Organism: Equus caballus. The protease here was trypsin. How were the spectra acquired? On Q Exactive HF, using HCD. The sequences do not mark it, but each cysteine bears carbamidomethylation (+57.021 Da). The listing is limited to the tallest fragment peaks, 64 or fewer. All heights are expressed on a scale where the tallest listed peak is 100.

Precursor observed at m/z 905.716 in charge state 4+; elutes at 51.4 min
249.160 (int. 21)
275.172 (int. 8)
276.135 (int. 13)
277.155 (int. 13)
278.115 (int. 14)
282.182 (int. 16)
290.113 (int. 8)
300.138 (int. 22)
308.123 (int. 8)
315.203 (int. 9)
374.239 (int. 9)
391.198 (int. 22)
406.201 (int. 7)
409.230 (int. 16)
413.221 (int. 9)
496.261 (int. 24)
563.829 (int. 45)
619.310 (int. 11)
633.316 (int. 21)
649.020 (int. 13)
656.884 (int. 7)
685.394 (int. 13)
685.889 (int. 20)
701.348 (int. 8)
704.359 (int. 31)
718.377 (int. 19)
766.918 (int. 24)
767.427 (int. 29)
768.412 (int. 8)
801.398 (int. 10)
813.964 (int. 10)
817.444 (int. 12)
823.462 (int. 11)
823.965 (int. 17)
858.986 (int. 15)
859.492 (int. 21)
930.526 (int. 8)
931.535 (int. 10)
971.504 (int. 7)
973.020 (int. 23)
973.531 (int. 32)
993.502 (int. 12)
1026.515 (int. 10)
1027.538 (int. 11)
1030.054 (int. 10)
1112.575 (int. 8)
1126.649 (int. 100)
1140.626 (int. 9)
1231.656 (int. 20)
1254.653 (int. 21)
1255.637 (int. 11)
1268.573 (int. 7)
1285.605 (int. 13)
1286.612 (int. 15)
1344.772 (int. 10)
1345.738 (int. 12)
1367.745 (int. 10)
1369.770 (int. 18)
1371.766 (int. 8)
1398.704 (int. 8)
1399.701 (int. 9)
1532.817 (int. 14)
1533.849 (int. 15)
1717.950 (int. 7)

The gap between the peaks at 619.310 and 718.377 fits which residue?
The two peaks differ by 99.067; this matches valine (V), residue mass 99.068.

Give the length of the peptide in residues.
Peptide length = 31 residues.

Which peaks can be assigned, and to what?
* 409.230 = y3
* 496.261 = y4
* 633.316 = y5
* 704.359 = y6
* 817.444 = y7
* 930.526 = y8
* 1126.649 = y10
* 563.829 = y10²⁺
* 656.884 = y12²⁺
* 1369.770 = y13
* 685.394 = y13²⁺
* 1532.817 = y14
* 766.918 = y14²⁺
* 823.462 = y15²⁺
* 858.986 = y16²⁺
* 973.020 = y18²⁺
* 649.020 = y18³⁺
* 1030.054 = y19²⁺
* 277.155 = b2
* 391.198 = b3
* 619.310 = b5
* 718.377 = b6
* 993.502 = b8
* 1285.605 = b10
* 1398.704 = b11
* 701.348 = b6-NH3
* 1268.573 = b10-NH3
* 249.160 = a2
* 276.135 = int(FQ)
* 278.115 = int(YN)
* 290.113 = int(YGS-H2O)
* 300.138 = int(PMA)
* 308.123 = int(YGS)
* 406.201 = int(YEL)
* 413.221 = int(PMAL)
* 823.965 = y15²⁺ isotope
* 859.492 = y16²⁺ isotope
* 1286.612 = b10 isotope
* 1399.701 = b11 isotope

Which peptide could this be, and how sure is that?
{"LYNLDVFQYELYNPMALYGSVPVLLAHSPHR": "99%"}